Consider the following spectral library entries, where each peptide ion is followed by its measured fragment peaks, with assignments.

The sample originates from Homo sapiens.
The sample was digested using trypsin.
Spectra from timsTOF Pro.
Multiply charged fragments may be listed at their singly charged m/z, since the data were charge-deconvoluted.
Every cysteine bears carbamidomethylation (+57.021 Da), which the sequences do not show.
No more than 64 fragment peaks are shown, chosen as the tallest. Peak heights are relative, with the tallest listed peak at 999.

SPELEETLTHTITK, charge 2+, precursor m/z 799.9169
-----
1) 266.152 (19)
2) 296.124 (40) b3-H2O
3) 314.130 (184) b3
4) 315.162 (19)
5) 340.187 (20) PEL internal
6) 352.198 (17) LTH internal
7) 361.242 (28) y3
8) 399.226 (83) a4
9) 427.215 (87) b4
10) 428.251 (50)
11) 435.234 (33)
12) 441.237 (29)
13) 455.209 (30)
14) 462.289 (79) y4
15) 485.234 (18)
16) 494.265 (50)
17) 502.293 (18)
18) 530.246 (26)
19) 538.252 (18) b5-H2O
20) 540.317 (28)
21) 551.762 (21)
22) 556.259 (124) b5
23) 591.273 (20)
24) 593.333 (51)
25) 598.277 (23)
26) 599.334 (29)
27) 599.349 (33) y5
28) 619.800 (70) b11²⁺
29) 659.340 (24)
30) 667.297 (23) b6-H2O
31) 668.846 (22)
32) 683.334 (25)
33) 684.350 (17)
34) 685.301 (84) b6
35) 687.320 (18)
36) 700.399 (141) y6
37) 739.354 (18)
38) 751.335 (24)
39) 758.404 (17)
40) 767.390 (26)
41) 786.352 (60) b7
42) 792.875 (32)
43) 801.879 (26)
44) 813.483 (30) y7
45) 896.506 (23) y8-H2O
46) 914.531 (42) y8
47) 915.532 (54)
48) 925.459 (25)
49) 1000.488 (18) b9
50) 1043.575 (122) y9
51) 1090.436 (32)
52) 1099.549 (20)
53) 1154.620 (19) y10-H2O
54) 1172.615 (181) y10
55) 1175.628 (16)
56) 1220.591 (47) b11-H2O
57) 1266.645 (20)
58) 1285.710 (87) y11
59) 1396.737 (23) y12-H2O
60) 1414.746 (36) y12
61) 1493.771 (38) y13-H2O
62) 1511.793 (190) y13
63) 1580.824 (106)
64) 1598.824 (999) prec
-----
Estimated confidence: 0.99

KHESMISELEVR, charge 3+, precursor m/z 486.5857
-----
1) 224.070 (29)
2) 242.148 (42)
3) 244.162 (29)
4) 260.135 (34)
5) 274.188 (69) y2
6) 276.150 (37)
7) 303.211 (25)
8) 304.180 (25)
9) 311.094 (18)
10) 333.211 (24)
11) 355.660 (19)
12) 358.188 (34) y6-NH3²⁺
13) 364.118 (20)
14) 385.213 (45) y3-H2O
15) 389.207 (28)
16) 395.196 (38) b3
17) 400.235 (32)
18) 403.228 (284) y3
19) 445.240 (29)
20) 450.245 (26)
21) 459.562 (49)
22) 460.207 (40)
23) 462.710 (33) b8-H2O²⁺
24) 464.234 (36)
25) 482.238 (108) b4
26) 499.291 (38) y4-NH3
27) 516.314 (434) y4
28) 537.280 (57)
29) 544.752 (30)
30) 549.262 (33)
31) 551.264 (39)
32) 560.199 (36)
33) 568.243 (37)
34) 584.791 (31)
35) 595.266 (65) b5-H2O
36) 595.325 (38)
37) 596.257 (55) b5-NH3
38) 609.333 (28)
39) 613.279 (386) b5
40) 615.272 (25)
41) 645.358 (150) y5
42) 665.832 (31)
43) 675.385 (29)
44) 683.300 (21)
45) 685.371 (37)
46) 696.369 (41)
47) 697.306 (21)
48) 713.309 (22)
49) 726.366 (95) b6
50) 732.392 (999) y6
51) 742.357 (22)
52) 773.292 (21)
53) 775.349 (19)
54) 787.547 (20)
55) 801.381 (20)
56) 813.388 (29) b7
57) 838.422 (18)
58) 845.484 (44) y7
59) 862.519 (23)
60) 924.429 (49) b8-H2O
61) 931.399 (27)
62) 942.422 (39) b8
63) 943.440 (122)
64) 1143.499 (17)
-----
Estimated confidence: 0.99

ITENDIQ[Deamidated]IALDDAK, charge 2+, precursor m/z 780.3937
-----
1) 219.147 (49)
2) 262.116 (216)
3) 279.148 (62)
4) 304.165 (40)
5) 333.174 (63) y3
6) 352.163 (38)
7) 359.116 (43)
8) 361.182 (70)
9) 363.187 (81)
10) 364.157 (55)
11) 381.191 (358)
12) 404.164 (47)
13) 409.187 (245)
14) 419.192 (71)
15) 448.201 (94) y4
16) 459.204 (42)
17) 460.169 (78) TEND internal
18) 462.214 (75)
19) 463.235 (115)
20) 472.207 (53) ENDI internal
21) 480.259 (321)
22) 503.226 (45)
23) 508.255 (185)
24) 524.213 (59)
25) 528.241 (68)
26) 556.224 (132) b5-NH3
27) 562.297 (76)
28) 573.253 (175) b5
29) 575.205 (62)
30) 583.233 (65)
31) 591.260 (168)
32) 632.328 (328) y6
33) 651.297 (54)
34) 670.304 (62)
35) 671.293 (63)
36) 678.297 (388)
37) 687.334 (45)
38) 725.336 (37)
39) 745.414 (184) y7
40) 771.888 (79) prec-NH3²⁺
41) 773.356 (44)
42) 792.341 (441)
43) 815.376 (46) b7
44) 837.289 (41)
45) 874.455 (528) y8
46) 939.412 (514)
47) 987.533 (149) y9
48) 1054.438 (999)
49) 1102.566 (140) y10
50) 1121.573 (154)
51) 1153.503 (665)
52) 1216.611 (66) y11
53) 1337.613 (57)
54) 1345.671 (40) y12
55) 1357.606 (52)
56) 1358.597 (93)
57) 1430.691 (36)
58) 1446.687 (38) y13
59) 1503.666 (44)
60) 1526.667 (38)
61) 1539.697 (55)
62) 1543.676 (116)
63) 1561.697 (200)
64) 2048.998 (66)
-----
Estimated confidence: 0.99

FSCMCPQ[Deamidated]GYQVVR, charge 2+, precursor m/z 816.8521
-----
1) 274.188 (31) y2
2) 292.077 (64) CM internal
3) 304.125 (35)
4) 349.130 (46)
5) 373.116 (37)
6) 377.127 (163) b3-H2O
7) 395.140 (230) b3
8) 407.176 (31)
9) 452.104 (34)
10) 465.251 (31)
11) 498.186 (54) a4
12) 501.317 (51) y4
13) 503.305 (39)
14) 506.268 (47)
15) 526.178 (146) b4
16) 539.139 (36) SCMC internal
17) 543.208 (79)
18) 555.170 (46)
19) 584.333 (52)
20) 595.199 (76)
21) 601.182 (32)
22) 606.341 (48)
23) 659.219 (44)
24) 664.376 (42) y5
25) 668.206 (49) b5-H2O
26) 672.370 (33)
27) 674.318 (34) PQ[Deamidated]GYQV internal
28) 686.210 (122) b5
29) 686.324 (42)
30) 688.205 (65)
31) 721.391 (62) y6
32) 722.390 (156)
33) 728.337 (55)
34) 773.387 (32)
35) 819.056 (71)
36) 819.377 (30)
37) 819.418 (46)
38) 838.366 (30)
39) 850.445 (63) y7
40) 867.419 (112)
41) 929.492 (40)
42) 946.504 (44)
43) 947.500 (999) y8
44) 954.434 (171)
45) 983.457 (31)
46) 1002.122 (37)
47) 1065.605 (31)
48) 1091.514 (29)
49) 1107.525 (332) y9
50) 1108.548 (90)
51) 1109.536 (53)
52) 1110.507 (46)
53) 1207.511 (41)
54) 1381.574 (38) y11-NH3
55) 1399.601 (137)
56) 1470.622 (32)
57) 1471.797 (47)
58) 1516.669 (31)
59) 1614.695 (40)
60) 1630.845 (36)
61) 1633.699 (175)
62) 1633.796 (179)
63) 1833.781 (34)
64) 2211.048 (46)
-----
Estimated confidence: 0.95

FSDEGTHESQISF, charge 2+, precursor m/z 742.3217
-----
1) 235.106 (23) b2
2) 253.115 (182) y2
3) 267.106 (23) HE internal
4) 332.118 (41) b3-H2O
5) 350.134 (65) b3
6) 366.199 (31) y3
7) 479.175 (67) b4
8) 540.204 (21)
9) 593.268 (21)
10) 595.281 (39)
11) 622.257 (23)
12) 640.271 (45)
13) 753.356 (46)
14) 756.280 (42)
15) 769.310 (28)
16) 773.305 (37)
17) 774.304 (103) b7
18) 840.382 (23)
19) 847.395 (22) y7
20) 866.327 (22)
21) 882.400 (27)
22) 884.338 (92)
23) 903.346 (133) b8
24) 943.449 (22)
25) 948.450 (31) y8
26) 953.358 (52)
27) 971.373 (215)
28) 989.394 (61)
29) 990.380 (191) b9
30) 997.424 (60)
31) 1005.460 (66) y9
32) 1007.404 (146)
33) 1056.464 (29)
34) 1059.420 (39)
35) 1067.435 (24)
36) 1072.428 (121)
37) 1082.411 (52)
38) 1084.455 (124)
39) 1090.445 (229) a10
40) 1100.427 (456) b10-H2O
41) 1118.439 (999) b10
42) 1134.508 (25) y10
43) 1135.464 (23)
44) 1153.469 (28)
45) 1160.457 (24)
46) 1171.493 (46)
47) 1186.509 (120)
48) 1201.541 (22)
49) 1202.527 (37)
50) 1203.523 (209) a11
51) 1213.513 (56) b11-H2O
52) 1231.525 (532) b11
53) 1249.538 (96) y11
54) 1273.537 (30)
55) 1281.529 (26)
56) 1283.518 (57)
57) 1300.543 (156) b12-H2O
58) 1318.553 (257) b12
59) 1321.565 (32)
60) 1465.620 (63)
61) 1469.647 (46)
62) 1483.635 (90) prec
63) 1487.655 (176)
64) 1490.607 (46)
-----
Estimated confidence: 0.99